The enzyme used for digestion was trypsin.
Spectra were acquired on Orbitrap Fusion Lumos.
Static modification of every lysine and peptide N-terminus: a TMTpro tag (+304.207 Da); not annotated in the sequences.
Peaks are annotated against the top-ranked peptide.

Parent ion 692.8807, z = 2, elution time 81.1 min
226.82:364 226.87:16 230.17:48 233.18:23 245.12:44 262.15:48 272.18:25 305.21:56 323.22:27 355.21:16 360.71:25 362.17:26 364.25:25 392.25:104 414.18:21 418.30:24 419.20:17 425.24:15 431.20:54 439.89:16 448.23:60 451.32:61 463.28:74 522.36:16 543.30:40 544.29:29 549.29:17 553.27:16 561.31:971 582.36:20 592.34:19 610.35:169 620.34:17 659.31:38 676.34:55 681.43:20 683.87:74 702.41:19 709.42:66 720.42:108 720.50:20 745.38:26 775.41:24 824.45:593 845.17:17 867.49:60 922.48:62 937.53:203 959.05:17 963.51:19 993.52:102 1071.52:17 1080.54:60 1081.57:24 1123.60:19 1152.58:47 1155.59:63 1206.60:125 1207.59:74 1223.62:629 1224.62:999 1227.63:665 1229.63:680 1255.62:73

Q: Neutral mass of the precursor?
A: Taking the proton mass 1.00728 off the m/z and then multiplying by 2 gives 1383.747 Da.

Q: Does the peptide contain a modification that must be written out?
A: No, none to report.

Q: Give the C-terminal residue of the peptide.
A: Arginine, i.e. R.

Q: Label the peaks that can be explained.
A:
mz,ion
262.15,y2
448.23,y3
561.31,y4
676.34,y5
775.41,y6
922.48,y7
993.52,y8
392.25,b1
463.28,b2
610.35,b3
709.42,b4
824.45,b5
937.53,b6
1123.60,b7
245.12,y2-17
431.20,y3-17
543.30,y4-18
544.29,y4-17
659.31,y5-17
592.34,b3-18
364.25,a1
582.36,a3
683.87,precursor-18(2+)
362.17,int(FVD)
305.21,cleaved tag

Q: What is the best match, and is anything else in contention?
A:
- SAFVDLWSR, 99%

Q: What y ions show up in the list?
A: y2, y3, y4, y5, y6, y7 and y8.

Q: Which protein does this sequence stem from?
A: Uncharacterized protein (Bd0718, Q6MPX1), residues 318 to 326.